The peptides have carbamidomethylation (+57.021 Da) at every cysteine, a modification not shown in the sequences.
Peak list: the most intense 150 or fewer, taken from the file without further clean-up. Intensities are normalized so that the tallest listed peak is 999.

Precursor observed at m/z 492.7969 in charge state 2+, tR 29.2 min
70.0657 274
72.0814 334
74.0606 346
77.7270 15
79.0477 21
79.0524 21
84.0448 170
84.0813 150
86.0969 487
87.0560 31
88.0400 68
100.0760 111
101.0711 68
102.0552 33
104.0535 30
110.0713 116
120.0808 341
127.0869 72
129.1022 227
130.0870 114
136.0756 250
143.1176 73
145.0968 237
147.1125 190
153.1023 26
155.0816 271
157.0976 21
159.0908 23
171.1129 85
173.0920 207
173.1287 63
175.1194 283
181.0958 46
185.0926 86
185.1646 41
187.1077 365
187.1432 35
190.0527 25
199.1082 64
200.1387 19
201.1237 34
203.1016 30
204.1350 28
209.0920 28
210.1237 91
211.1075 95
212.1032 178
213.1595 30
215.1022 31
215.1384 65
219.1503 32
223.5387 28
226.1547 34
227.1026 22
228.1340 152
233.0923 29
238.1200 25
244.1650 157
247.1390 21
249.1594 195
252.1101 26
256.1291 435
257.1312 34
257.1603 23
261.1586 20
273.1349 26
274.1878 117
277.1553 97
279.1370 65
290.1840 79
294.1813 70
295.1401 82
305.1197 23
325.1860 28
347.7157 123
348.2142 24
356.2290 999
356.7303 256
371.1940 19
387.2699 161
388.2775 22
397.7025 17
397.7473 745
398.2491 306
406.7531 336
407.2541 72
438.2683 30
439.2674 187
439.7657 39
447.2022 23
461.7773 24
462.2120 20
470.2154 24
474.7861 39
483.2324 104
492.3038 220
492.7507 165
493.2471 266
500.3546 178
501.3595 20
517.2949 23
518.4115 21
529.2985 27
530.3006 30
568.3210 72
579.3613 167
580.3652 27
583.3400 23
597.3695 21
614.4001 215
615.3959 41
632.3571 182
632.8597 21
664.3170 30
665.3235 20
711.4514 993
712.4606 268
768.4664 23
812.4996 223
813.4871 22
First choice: ATTPNLLVR (confidence 99%)
Modified residues: none
Chemical formula: C43H77N13O13
Precursor error: +2.9 ppm
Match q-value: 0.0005
Protein match: Cytochrome P450 (PSYICH_LOCUS11538, A0A9P0GI74)
Position in protein: 73-81
Marked peaks: 70.07 Imm-P, 72.08 Imm-V, 74.06 Imm-T, 86.10 Imm-L/I, 87.06 Imm-N, 145.10 a2, 155.08 b2-H2O, 171.11 TP-CO internal, 173.09 b2, 175.12 y1, 181.10 TP-H2O internal, 185.09 TT-H2O internal, 185.16 LV-CO internal, 199.11 TP internal, 200.14 NL-CO internal, 203.10 TT internal, 212.10 PN internal, 213.16 LV internal, 228.13 NL internal, 256.13 b3-H2O, 257.13 b3-H2O iso1, 257.16 y2-NH3, 274.19 y2, 325.19 PNL internal, 347.72 y6-NH3²⁺, 348.21 y6-NH3²⁺ iso1, 356.23 y6²⁺, 356.73 y6²⁺ iso1, 371.19 b4, 387.27 y3, 397.75 y7-H2O²⁺, 398.25 y7-H2O²⁺ iso1, 406.75 y7²⁺, 407.25 y7²⁺ iso1, 438.27 PNLL internal, 500.35 y4, 501.36 y4 iso1, 597.37 y5-NH3, 614.40 y5, 711.45 y6, 712.46 y6 iso1, 812.50 y7

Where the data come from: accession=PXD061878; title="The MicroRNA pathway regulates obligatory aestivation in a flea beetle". Biological source: Psylliodes chrysocephalus. The sample: material: whole body, adult females (pool of 4). The enzyme used for digestion was trypsin. Instrument = Q Exactive; fragmentation = HCD.